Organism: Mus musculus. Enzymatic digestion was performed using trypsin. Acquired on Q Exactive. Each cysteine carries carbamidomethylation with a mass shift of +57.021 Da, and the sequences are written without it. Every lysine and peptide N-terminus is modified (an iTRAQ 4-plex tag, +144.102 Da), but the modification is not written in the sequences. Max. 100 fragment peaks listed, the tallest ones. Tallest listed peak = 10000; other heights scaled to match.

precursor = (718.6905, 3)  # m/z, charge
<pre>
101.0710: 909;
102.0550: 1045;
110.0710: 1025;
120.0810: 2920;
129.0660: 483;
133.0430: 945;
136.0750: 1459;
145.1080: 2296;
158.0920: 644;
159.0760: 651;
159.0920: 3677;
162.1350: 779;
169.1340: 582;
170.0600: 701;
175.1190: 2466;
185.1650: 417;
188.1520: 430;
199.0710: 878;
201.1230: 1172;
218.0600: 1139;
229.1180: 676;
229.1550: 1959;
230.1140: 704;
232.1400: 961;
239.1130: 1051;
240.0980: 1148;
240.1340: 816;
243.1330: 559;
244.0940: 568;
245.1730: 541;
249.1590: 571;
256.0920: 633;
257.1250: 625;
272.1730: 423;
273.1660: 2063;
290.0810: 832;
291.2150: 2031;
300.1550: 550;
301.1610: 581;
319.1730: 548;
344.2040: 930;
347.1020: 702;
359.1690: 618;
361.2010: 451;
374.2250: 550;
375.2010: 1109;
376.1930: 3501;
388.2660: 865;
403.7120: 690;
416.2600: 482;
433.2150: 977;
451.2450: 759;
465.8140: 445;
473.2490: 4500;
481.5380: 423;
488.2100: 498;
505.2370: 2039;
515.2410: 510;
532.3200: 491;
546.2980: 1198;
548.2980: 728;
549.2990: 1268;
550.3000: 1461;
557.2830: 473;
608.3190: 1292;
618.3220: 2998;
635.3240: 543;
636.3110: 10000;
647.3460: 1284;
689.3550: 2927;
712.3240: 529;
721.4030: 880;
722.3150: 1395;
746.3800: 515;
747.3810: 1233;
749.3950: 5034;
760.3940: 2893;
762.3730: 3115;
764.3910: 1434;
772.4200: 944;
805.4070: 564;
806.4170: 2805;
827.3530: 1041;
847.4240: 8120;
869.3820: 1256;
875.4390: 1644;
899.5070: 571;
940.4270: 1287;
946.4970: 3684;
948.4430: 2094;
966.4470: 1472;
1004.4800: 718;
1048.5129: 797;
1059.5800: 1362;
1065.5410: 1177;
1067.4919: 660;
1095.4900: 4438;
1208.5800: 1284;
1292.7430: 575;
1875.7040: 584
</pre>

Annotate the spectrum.
* 175.1190 = y1 +R
* 319.1730 = y3 +GS
* 376.1930 = y4 +G
* 505.2370 = y5 +E
* 618.3220 = y6 +I
* 689.3550 = y7 +A
* 760.3940 = y8 +A
* 847.4240 = y9 +S
* 946.4970 = y10 +V
* 1059.5800 = y11 +L
* 273.1660 = b2 +GA
* 344.2040 = b3 +A
* 473.2490 = b4 +E
* 636.3110 = b5 +Y
* 749.3950 = b6 +I
* 806.4170 = b7 +G
* 966.4470 = b8 +C
* 1095.4900 = b9 +E
* 1208.5800 = b10 +L
* 158.0920 = y1-NH3
* 301.1610 = y3-H2O
* 359.1690 = y4-NH3
* 488.2100 = y5-NH3
* 948.4430 = b8-H2O
* 245.1730 = a2
* 608.3190 = a5
* 721.4030 = a6
* 1067.4919 = a9
* 159.0760 = internal-SA
* 218.0600 = internal-GC
* 230.1140 = internal-SAA
* 243.1330 = internal-EL
* 244.0940 = internal-EGG
* 290.0810 = internal-CE
* 300.1550 = internal-IEG
* 347.1020 = internal-GCE
* 102.0550 = imm E
* 133.0430 = imm C(cam)
* 136.0750 = imm Y
* 145.1080 = tag ion

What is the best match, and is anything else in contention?
1. GAAEYIGCELVSAAIEGGSR (0.99)

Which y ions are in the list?
y1, y3, y4, y5, y6, y7, y8, y9, y10 and y11.

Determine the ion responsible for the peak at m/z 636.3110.
m/z 636.3110: b5, the first 5 residues (GAAEY), charge 1+.